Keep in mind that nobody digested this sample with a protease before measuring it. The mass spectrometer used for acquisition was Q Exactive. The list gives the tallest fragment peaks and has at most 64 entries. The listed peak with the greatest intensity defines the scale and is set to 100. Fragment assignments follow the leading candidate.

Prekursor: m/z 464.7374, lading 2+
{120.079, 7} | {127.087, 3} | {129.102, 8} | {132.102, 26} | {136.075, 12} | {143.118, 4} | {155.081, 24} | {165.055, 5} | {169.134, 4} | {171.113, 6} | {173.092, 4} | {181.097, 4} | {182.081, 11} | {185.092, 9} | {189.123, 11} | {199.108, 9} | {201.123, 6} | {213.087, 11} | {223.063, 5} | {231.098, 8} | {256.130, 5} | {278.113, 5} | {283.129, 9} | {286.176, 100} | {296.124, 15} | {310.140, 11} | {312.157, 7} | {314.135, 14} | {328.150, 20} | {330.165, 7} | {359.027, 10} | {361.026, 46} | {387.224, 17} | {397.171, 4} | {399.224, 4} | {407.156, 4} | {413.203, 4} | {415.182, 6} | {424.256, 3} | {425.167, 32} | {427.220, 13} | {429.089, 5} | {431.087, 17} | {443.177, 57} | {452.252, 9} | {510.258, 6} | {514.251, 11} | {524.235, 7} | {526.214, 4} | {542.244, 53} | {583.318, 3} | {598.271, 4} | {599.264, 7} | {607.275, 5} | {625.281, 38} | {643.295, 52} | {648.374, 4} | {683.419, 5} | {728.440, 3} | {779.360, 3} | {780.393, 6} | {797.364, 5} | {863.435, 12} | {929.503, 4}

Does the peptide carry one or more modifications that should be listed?
No, nothing to report.

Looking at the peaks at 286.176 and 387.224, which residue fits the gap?
The residue mass of threonine (T) is 101.048, which matches the gap of 101.048.

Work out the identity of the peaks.
y(3) 286.176 | b(4) 443.177 | b(5) 542.244 | b(6) 643.295 | b(6)-18 625.281 | b(4)-18 425.167 | y(1) 132.102 | PG internal 155.081 | PTE internal 328.150 | y(4) 387.224 | b(3)-18 296.124 | b(3) 314.135 | PTEV internal 427.220 | PTE-18 internal 310.140 | a(5) 514.251 | b(2) 213.087 | y(2) 189.123 | PT internal 199.108 | a(2) 185.092 | TE internal 231.098 | b(5)-18 524.235 | TEV-18 internal 312.157 | TEV internal 330.165 | y(2)-18 171.113 | VT internal 201.123 | a(4) 415.182 | TPG internal 256.130 | b(8) 797.364 | PT-18 internal 181.097 | PG-28 internal 127.087 | b(8)-18 779.360

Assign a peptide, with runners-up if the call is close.
DPTEVTPGL
Conf.: near certain

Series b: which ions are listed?
b2, b3, b4, b5, b6 and b8.